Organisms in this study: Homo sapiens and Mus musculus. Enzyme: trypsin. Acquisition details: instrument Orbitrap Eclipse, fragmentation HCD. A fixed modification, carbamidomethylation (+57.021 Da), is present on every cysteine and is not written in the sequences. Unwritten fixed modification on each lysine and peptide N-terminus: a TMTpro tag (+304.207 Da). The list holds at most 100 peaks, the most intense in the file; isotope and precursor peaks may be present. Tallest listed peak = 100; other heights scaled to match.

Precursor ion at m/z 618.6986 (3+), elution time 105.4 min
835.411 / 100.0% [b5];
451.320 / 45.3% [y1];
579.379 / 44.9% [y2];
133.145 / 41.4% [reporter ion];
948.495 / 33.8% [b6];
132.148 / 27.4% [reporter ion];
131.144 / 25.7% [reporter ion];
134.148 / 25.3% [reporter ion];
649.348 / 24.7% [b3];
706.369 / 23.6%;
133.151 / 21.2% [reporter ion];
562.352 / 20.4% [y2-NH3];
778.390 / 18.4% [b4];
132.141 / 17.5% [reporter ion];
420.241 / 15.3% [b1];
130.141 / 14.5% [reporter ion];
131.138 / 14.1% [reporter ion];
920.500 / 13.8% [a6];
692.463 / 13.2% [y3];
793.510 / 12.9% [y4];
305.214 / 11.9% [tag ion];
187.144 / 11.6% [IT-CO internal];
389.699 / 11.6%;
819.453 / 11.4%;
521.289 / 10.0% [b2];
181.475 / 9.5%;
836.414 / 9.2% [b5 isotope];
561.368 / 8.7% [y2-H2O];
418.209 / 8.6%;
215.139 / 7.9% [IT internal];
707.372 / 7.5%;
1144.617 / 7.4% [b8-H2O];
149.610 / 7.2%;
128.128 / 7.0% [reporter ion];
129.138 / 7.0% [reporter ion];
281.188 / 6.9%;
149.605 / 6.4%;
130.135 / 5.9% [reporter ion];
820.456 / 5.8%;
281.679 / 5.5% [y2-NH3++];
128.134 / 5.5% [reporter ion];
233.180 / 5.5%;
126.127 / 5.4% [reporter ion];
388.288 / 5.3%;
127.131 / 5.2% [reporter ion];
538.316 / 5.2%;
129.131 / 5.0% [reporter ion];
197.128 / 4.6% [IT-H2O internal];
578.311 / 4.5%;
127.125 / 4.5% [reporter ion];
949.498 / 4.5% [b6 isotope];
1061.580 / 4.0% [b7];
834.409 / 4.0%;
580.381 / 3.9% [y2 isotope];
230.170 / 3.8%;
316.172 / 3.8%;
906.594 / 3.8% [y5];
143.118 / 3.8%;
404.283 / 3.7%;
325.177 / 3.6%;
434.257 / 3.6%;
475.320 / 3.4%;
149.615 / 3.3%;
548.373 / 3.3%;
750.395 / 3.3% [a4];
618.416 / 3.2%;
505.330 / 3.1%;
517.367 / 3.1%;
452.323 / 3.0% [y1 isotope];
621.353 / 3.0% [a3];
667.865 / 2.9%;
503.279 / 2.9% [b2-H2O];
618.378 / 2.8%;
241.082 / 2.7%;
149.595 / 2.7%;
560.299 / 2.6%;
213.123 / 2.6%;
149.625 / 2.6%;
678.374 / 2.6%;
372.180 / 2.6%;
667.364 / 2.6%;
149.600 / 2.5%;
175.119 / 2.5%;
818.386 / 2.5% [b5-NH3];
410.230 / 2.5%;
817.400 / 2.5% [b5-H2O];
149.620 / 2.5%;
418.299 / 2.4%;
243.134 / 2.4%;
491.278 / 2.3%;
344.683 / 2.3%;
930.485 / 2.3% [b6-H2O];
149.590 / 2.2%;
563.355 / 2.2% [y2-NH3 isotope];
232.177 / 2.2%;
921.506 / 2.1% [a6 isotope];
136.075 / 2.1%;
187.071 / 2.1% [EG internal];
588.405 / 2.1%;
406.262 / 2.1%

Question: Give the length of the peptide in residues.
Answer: It has 11 residues.

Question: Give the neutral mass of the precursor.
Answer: 1853.074 Da, which is the difference m/z − 1.00728 multiplied by 3.

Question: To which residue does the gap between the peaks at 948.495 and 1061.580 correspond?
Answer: That is a gap of 113.085, so it matches leucine or isoleucine (L/I) (residue mass 113.084).

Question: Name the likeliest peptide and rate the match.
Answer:
1. DTQEGIITIQK [high]

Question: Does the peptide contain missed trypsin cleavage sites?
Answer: Count: 0.